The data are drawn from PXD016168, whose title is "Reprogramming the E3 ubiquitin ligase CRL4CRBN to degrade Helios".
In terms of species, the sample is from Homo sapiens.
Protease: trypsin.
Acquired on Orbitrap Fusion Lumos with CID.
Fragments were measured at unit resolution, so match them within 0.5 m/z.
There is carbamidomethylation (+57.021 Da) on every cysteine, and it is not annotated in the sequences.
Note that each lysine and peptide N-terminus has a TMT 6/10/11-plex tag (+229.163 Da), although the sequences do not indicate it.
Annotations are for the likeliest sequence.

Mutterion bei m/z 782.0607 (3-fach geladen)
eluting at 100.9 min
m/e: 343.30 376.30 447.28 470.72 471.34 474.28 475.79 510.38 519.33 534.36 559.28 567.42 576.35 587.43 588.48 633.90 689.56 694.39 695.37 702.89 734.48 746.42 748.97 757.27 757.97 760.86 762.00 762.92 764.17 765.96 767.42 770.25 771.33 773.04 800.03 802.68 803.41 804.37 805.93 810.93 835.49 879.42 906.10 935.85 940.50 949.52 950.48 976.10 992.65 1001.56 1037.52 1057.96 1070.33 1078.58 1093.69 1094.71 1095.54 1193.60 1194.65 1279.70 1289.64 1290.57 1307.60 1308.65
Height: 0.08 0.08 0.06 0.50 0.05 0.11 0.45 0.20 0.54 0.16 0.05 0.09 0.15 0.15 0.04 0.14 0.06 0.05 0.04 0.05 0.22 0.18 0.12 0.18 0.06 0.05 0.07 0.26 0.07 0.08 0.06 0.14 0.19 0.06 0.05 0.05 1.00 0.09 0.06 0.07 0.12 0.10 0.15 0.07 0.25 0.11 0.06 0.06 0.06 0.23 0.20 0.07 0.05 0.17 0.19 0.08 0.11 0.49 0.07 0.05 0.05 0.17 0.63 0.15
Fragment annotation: 376.30 = y1 +K; 447.28 = y2 +A; 534.36 = y3 +S; 746.42 = y5 +N[Ammonia-loss]D; 803.41 = y6 +G; 940.50 = y7 +H; 470.72 = y7(2+); 1037.52 = y8 +P; 519.33 = y8(2+); 576.35 = y9(2+) +N; 633.90 = y10(2+) +D; 805.93 = y13(2+) +TNE; 879.42 = y14(2+) +F; 935.85 = y15(2+) +L; 1001.56 = y16(2+) +M; 343.30 = b1 +I; 474.28 = b2 +M; 587.43 = b3 +L; 734.48 = b4 +F; 835.49 = b5 +T; 1078.58 = b7 +NE; 1193.60 = b8 +D; 1307.60 = b9 +N; 702.89 = b10(2+) +P; 771.33 = b11(2+) +H; 800.03 = b12(2+) +G; 906.10 = b14(2+) +N[Ammonia-loss]D; 510.38 = y8-H2O(2+); 567.42 = y9-H2O(2+); 992.65 = y16-H2O(2+); 1289.64 = b9-H2O; 976.10 = b16-H2O(2+); 949.52 = b6 or b15(2+); 804.37 = y6 M+1; 1194.65 = b8 M+1; 1308.65 = b9 M+1
Possible peptides:
1) IMLFTNEDNPHGN[Ammonia-loss]DSAK | 75%
Measured neutral mass: 2343.160 Da